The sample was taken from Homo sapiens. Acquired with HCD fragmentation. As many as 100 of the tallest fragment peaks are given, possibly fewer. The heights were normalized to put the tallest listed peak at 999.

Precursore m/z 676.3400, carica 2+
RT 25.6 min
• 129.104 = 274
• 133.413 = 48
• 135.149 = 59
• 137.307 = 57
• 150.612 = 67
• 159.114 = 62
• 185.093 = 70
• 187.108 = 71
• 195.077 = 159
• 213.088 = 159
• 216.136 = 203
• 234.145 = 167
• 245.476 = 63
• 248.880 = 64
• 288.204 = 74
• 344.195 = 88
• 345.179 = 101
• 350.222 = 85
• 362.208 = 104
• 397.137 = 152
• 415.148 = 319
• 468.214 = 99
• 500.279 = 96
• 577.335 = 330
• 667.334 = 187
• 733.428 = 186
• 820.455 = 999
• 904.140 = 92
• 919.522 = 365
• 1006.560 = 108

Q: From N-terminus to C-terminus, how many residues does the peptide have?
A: It has 13 residues.

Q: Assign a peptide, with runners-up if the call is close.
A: ETDSVSGVSKQSK (prob. 0.99)

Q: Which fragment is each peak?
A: 129.104 y1-H2O, 159.114 internal SV-CO, 187.108 internal SV, 213.088 b2-H2O, 216.136 y2-H2O, 234.145 y2, 344.195 y3-H2O, 345.179 y3-NH3, 362.208 y3, 415.148 b4-H2O, 577.335 y5, 667.334 prec-H2O^2, 733.428 y7, 820.455 y8, 919.522 y9, 1006.560 y10

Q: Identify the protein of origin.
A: Polycomb protein SUZ12 (SUZ12, Q15022), residues 723 to 735.

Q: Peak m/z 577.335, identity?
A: Identity of m/z 577.335: y5 - the last 5 residues (SKQSK), charge 1+.

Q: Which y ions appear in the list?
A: y2, y3, y5, y7, y8, y9 and y10.

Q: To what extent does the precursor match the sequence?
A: By calculation the m/z is 676.3386, which means an error of +2.0 ppm.